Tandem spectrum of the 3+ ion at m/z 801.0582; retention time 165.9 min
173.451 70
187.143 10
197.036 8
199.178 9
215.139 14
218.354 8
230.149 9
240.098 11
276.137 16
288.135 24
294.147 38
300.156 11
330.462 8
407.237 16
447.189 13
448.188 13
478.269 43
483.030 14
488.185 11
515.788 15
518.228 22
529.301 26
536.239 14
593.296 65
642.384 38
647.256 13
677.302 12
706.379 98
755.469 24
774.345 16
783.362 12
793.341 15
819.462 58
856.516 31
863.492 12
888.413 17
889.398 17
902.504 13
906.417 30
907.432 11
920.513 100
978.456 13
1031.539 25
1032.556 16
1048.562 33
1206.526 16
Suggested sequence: ASFTEEQLADNFQTLIDAIM(+15.99)K
Est. probability: 99%
Calculated mass: 2400.1519 Da
Intensity explained: 77%
Cleavages seen: 12 of 20
Protein match: Large ribosomal subunit protein uL1 (rplA, A0ABV1D9S0)
Position in protein: 178-198
Protein's organism: Enterocloster hominis
Order not shown by the fragments: A1-E5, E6-Q7, A9-N11, M20-K21
Fragment assignments: 294.15 is y2, 407.24 is y3, 478.27 is y4, 593.30 is y5, 706.38 is y6, 819.46 is y7, 920.51 is y8, 1048.56 is y9, 536.24 is b5, 793.34 is b7, 906.42 is b8, 1206.53 is b11, 230.15 is y2-CH4SO, 276.14 is y2-H2O, 529.30 is y5-CH4SO, 642.38 is y6-CH4SO, 755.47 is y7-CH4SO, 856.52 is y8-CH4SO, 902.50 is y8-H2O, 1031.54 is y9-NH3, 515.79 is y9-H2O^2, 288.14 is b3-H2O, 518.23 is b5-H2O, 888.41 is b8-H2O, 889.40 is b8-NH3, 187.14 is TL-CO internal, 215.14 is TL internal, 300.16 is LAD internal, 447.19 is DAIM(+15.99) internal

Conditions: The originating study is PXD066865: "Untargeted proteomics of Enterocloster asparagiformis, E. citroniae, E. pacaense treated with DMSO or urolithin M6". The sample: material: cell lysate; treatment: vehicle (DMSO); time: 4 h. The proteins were cleaved with trypsin. Mass spectrometer: Orbitrap Fusion.